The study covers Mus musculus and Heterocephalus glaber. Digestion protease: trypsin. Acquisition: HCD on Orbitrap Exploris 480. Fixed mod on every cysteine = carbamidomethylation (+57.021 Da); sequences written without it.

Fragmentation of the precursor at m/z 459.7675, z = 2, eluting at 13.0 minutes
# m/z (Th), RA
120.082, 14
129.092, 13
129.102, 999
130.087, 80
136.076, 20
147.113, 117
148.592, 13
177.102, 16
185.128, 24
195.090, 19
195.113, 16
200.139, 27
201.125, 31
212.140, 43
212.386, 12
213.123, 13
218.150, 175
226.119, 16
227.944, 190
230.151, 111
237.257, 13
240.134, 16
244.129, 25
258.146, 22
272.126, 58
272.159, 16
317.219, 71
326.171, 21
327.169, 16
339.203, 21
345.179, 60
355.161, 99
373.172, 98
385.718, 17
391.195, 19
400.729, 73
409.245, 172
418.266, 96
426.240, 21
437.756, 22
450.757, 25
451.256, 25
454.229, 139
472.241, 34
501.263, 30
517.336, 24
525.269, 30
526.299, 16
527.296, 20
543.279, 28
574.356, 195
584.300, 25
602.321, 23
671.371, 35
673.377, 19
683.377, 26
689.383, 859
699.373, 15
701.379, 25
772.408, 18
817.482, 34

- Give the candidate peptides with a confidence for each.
  TKDGVTVAK [firm, 99%]

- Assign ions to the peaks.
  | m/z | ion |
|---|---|
| 147.113 | y1 |
| 218.150 | y2 |
| 317.219 | y3 |
| 418.266 | y4 |
| 517.336 | y5 |
| 574.356 | y6 |
| 689.383 | y7 |
| 817.482 | y8 |
| 409.245 | y8^2+ |
| 230.151 | b2 |
| 345.179 | b3 |
| 501.263 | b5 |
| 602.321 | b6 |
| 701.379 | b7 |
| 772.408 | b8 |
| 129.102 | y1-18 |
| 130.087 | y1-17 |
| 200.139 | y2-18 |
| 201.125 | y2-17 |
| 671.371 | y7-18 |
| 400.729 | y8-17^2+ |
| 212.140 | b2-18 |
| 213.123 | b2-17 |
| 327.169 | b3-18 |
| 584.300 | b6-18 |
| 683.377 | b7-18 |
| 450.757 | prec-18^2+ |
| 451.256 | prec-17^2+ |
| 240.134 | int(GVT-18) |
| 244.129 | int(KD) |
| 258.146 | int(GVT) |
| 272.126 | int(DGV) |
| 272.159 | int(TVA) |
| 373.172 | int(DGVT) |

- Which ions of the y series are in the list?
  y1, y2, y3, y4, y5, y6, y7 and y8.

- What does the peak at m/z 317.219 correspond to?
  Peak m/z 317.219 -> y3: the last 3 residues (VAK), charge 1+.

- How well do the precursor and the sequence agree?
  The calculated m/z is 459.7664, so the error is +2.4 ppm.